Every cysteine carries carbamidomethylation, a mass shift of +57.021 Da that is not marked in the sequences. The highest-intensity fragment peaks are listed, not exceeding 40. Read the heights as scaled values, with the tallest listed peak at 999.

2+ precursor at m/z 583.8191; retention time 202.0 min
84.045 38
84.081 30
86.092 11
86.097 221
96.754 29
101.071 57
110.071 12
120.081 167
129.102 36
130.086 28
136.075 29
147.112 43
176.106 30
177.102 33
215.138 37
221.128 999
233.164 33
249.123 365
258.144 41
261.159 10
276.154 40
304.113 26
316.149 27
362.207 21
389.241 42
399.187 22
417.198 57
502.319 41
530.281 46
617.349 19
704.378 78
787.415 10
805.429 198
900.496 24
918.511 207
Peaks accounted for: y1 = 147.11; y2 = 276.15; y3 = 389.24; y4 = 502.32; y5 = 617.35; y6 = 704.38; y7 = 805.43; y8 = 918.51; b2 = 249.12; b3 = 362.21; y1-H2O = 129.10; y1-NH3 = 130.09; y2-H2O = 258.14; y7-H2O = 787.42; y8-H2O = 900.50; a2 = 221.13; internal LT = 215.14; internal FL-CO = 233.16; internal FL = 261.16; internal TSD = 304.11; internal SDL = 316.15; internal LTSD = 417.20; Imm-E-H2O = 84.05; Imm-K-NH3 = 84.08; Imm-L/I = 86.10; Imm-F = 120.08
Likeliest peptide: TFLTSDLIEK, 0.99
Modifications: none
Matched intensity: 91%
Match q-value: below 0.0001
Source protein: 15-hydroxyprostaglandin dehydrogenase [NAD(+)] (TRIADDRAFT_37607, B3RVY5)
Protein positions: 200-209
Precursor neutral mass: 1165.624 Da

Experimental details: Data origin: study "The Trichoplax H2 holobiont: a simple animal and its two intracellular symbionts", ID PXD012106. This sample is of Trichoplax sp. H2 origin. Sample details: material: whole animals. Proteins were digested with trypsin. Spectra from Q Exactive, fragmentation method HCD.